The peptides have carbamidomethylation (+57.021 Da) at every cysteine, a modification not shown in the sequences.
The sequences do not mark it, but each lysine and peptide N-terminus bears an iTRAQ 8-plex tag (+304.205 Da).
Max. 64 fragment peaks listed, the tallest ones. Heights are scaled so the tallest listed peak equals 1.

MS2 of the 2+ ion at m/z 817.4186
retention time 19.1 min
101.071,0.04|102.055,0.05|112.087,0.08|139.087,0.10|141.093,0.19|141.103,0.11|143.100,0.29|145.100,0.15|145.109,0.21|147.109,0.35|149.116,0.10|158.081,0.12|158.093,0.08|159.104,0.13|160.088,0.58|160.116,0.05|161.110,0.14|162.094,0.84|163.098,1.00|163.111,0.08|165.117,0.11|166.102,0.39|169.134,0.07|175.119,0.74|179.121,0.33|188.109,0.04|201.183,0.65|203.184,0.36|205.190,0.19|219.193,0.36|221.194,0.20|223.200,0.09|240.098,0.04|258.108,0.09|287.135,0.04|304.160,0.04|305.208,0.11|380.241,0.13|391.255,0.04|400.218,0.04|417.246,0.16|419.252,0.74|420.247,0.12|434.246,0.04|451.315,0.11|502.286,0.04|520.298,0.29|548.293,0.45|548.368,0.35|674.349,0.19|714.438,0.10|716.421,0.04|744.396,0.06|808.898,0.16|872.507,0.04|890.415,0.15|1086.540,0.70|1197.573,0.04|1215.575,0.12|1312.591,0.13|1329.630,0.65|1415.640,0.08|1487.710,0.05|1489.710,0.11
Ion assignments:
| m/z | ion |
|---|---|
| 101.071 | Q immonium |
| 102.055 | E immonium |
| 112.087 | R-17 immonium |
| 158.093 | y1-17 |
| 175.119 | y1 |
| 287.135 | y2-17 |
| 304.160 | y2 |
| 391.255 | a1 |
| 400.218 | y3-17 |
| 417.246 | y3 |
| 419.252 | b1 |
| 520.298 | a2 |
| 548.293 | b2 |
| 674.349 | y5 |
| 808.898 | parent-17(2+) |
| 890.415 | y7 |
| 1086.540 | y9 |
| 1197.573 | y10-18 |
| 1215.575 | y10 |
Putative peptide: NEPVSEQELER
Confidence in the match: very strong
Formula: C61[13C]7H112N19[15N]O26
Precursor mass error: -2.2 ppm
Explained intensity: 30%
Bonds covered: 7 of 10
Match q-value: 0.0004
From protein: Peptidase (MAE_02590, B0JM64)
Location: 436-446
Organism: Microcystis aeruginosa
Neutral mass: 1632.823 Da
Order taken from the database: P3-V4, S5-E6, Q7-E8

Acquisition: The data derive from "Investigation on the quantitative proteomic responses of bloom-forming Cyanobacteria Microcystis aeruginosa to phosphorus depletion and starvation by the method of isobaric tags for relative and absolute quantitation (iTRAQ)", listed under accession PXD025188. Taxonomy: Microcystis aeruginosa. Experimental condition: strain: FACHB-905; material: cells; medium: BG-11 with varied phosphorus; time: 7 days; mixed conditions: phosphorus 5.4 mg/L (2 replicates), 0.054 mg/L (3 replicates), 0 mg/L (3 replicates); fraction: SCX fraction 5. The proteins were cleaved with trypsin. MS2 spectra: HCD, acquired on Q Exactive HF.